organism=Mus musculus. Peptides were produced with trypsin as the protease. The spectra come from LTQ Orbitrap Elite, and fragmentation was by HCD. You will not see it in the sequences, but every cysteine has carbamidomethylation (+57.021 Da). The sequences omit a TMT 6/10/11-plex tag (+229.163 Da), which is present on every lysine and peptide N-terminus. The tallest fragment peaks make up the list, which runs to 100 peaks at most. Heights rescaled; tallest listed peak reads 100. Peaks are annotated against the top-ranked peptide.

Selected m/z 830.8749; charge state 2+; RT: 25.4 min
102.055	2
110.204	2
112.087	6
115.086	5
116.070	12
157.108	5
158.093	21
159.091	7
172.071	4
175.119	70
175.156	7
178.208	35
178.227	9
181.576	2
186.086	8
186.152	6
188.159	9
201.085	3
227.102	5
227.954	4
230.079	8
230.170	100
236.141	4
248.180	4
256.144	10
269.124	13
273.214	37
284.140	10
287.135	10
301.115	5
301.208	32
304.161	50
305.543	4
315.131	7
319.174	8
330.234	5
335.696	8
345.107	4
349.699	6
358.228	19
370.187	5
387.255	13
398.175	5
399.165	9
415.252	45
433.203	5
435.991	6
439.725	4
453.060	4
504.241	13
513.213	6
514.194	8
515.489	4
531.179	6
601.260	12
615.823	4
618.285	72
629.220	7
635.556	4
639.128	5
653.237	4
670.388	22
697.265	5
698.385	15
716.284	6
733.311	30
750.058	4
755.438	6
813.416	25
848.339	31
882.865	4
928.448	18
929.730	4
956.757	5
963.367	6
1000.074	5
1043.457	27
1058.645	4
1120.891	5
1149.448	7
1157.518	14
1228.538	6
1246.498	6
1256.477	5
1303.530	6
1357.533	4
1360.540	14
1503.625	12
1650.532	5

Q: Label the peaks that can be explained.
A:
175.119,y1 +R
304.161,y2 +E
433.203,y3 +E
504.241,y4 +A
618.285,y5 +N
733.311,y6 +D
848.339,y7 +D
963.367,y8 +D
1149.448,y9 +W
1246.498,y10 +P
1303.530,y11 +G
1360.540,y12 +G
301.208,b1 +A
358.228,b2 +G
415.252,b3 +G
698.385,b5 +PW
813.416,b6 +D
928.448,b7 +D
1043.457,b8 +D
1157.518,b9 +N
1228.538,b10 +A
157.108,y1-18
158.093,y1-17
287.135,y2-17
601.260,y5-17
716.284,y6-17
273.214,a1
330.234,a2
387.255,a3
670.388,a5
186.086,int NA
201.085,int AE
230.079,int DN
256.144,int PW-28
284.140,int PW
301.115,int DNA
315.131,int NAE
345.107,int DDN
399.165,int PWD
514.194,int PWDD
629.220,int PWDDD
102.055,imm. E
112.087,imm. R-17
159.091,imm. W
230.170,intact tag

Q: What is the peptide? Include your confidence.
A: AGGPWDDDNAEER
Confidence: near certain